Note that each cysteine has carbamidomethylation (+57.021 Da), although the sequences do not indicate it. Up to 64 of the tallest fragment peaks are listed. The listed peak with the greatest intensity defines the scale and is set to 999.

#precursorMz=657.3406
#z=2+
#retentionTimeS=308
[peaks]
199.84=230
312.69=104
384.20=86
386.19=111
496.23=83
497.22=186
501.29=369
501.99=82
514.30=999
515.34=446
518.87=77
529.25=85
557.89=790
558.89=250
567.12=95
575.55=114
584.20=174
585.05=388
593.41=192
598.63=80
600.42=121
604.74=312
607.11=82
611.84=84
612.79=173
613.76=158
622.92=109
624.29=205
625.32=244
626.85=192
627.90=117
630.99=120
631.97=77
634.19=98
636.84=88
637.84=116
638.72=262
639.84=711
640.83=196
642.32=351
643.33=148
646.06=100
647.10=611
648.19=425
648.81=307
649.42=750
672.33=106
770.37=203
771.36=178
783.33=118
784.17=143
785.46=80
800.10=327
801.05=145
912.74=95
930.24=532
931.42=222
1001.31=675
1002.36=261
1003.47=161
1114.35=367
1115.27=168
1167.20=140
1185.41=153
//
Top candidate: unidentified

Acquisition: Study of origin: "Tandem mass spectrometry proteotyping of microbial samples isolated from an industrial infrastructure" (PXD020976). For digestion, trypsin was used. Instrument used: LTQ Orbitrap. Low-resolution MS/MS; allow 0.5 m/z on fragment masses.